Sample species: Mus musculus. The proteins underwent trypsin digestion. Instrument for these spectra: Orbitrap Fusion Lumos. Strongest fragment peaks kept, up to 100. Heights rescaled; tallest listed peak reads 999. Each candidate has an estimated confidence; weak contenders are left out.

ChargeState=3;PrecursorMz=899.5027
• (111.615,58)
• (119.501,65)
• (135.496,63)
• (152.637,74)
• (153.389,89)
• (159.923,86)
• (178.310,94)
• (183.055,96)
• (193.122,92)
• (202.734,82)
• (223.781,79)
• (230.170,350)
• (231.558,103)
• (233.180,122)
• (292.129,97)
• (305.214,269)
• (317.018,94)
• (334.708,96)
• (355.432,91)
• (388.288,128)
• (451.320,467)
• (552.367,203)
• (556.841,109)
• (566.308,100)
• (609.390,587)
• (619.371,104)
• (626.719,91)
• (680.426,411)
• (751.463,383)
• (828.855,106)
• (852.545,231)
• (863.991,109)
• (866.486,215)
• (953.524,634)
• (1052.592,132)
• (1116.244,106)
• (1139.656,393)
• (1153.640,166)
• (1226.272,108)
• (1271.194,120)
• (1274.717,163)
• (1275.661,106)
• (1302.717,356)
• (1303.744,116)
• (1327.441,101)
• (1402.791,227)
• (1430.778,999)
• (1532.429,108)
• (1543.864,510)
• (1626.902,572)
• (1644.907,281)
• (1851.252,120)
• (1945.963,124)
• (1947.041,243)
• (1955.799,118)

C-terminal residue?
Lysine [K].

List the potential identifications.
1. (+304.21)-K(+304.21)DTGEYQLTVSN(+0.98)AAGTK(+304.21) (prob. 99%)

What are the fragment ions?
451.320 y1+ +K(+304.21), 552.367 y2+ +T, 609.390 y3+ +G, 680.426 y4+ +A, 751.463 y5+ +A, 866.486 y6+ +N(+0.98), 953.524 y7+ +S, 1052.592 y8+ +V, 1153.640 y9+ +T, 852.545 b2+ +(+304.21)-K(+304.21)D, 1139.656 b5+ +TGE, 1302.717 b6+ +Y, 1430.778 b7+ +Q, 1543.864 b8+ +L, 1644.907 b9+ +T, 1626.902 b9-H2O+, 1274.717 a6+, 1402.791 a7+, 292.129 internal-YQ, 305.214 cleaved tag